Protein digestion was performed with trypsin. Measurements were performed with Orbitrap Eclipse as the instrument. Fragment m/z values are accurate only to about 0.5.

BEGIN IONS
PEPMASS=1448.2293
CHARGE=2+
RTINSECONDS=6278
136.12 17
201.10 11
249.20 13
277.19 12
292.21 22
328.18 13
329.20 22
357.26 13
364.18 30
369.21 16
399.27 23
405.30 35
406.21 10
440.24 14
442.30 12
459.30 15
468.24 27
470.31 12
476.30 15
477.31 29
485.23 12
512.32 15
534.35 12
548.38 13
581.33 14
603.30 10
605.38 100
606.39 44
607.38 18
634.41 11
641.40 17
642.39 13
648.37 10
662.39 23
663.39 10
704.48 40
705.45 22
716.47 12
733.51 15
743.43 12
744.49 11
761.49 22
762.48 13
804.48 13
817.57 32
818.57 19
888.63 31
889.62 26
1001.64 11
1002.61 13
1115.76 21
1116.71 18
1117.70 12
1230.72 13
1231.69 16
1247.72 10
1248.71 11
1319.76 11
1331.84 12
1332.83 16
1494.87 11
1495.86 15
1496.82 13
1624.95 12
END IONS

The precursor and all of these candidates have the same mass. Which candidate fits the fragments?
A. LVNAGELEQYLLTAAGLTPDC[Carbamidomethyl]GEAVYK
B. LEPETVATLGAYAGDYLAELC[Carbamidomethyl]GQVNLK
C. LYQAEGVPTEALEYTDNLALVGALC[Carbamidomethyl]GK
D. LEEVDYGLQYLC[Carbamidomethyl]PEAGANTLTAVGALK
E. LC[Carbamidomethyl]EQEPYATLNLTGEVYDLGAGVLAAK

LYQAEGVPTEALEYTDNLALVGALC[Carbamidomethyl]GK, listed as C. Matching b and y ions: 3 for A, 2 for B, 18 for C, 1 for D and 1 for E.

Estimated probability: 99%
Peak annotations:
| m/z | ion |
|---|---|
| 364.18 | y3 |
| 477.31 | y4 |
| 548.38 | y5 |
| 704.48 | y7 |
| 817.57 | y8 |
| 888.63 | y9 |
| 1001.64 | y10 |
| 1115.76 | y11 |
| 1230.72 | y12 |
| 1331.84 | y13 |
| 1494.87 | y14 |
| 277.19 | b2 |
| 405.30 | b3 |
| 476.30 | b4 |
| 662.39 | b6 |
| 761.49 | b7 |
| 743.43 | b7-H2O |
| 249.20 | a2 |
| 634.41 | a6 |
| 733.51 | a7 |
| 459.30 | b4-NH3 or y4-H2O |
| 605.38 | y6 or b5 |
| 136.12 | immonium Y |
| 406.21 | b3 iso1 |
| 663.39 | b6 iso1 |
| 705.45 | y7 iso1 |
| 762.48 | b7 iso1 |
| 818.57 | y8 iso1 |
| 1116.71 | y11 iso1 |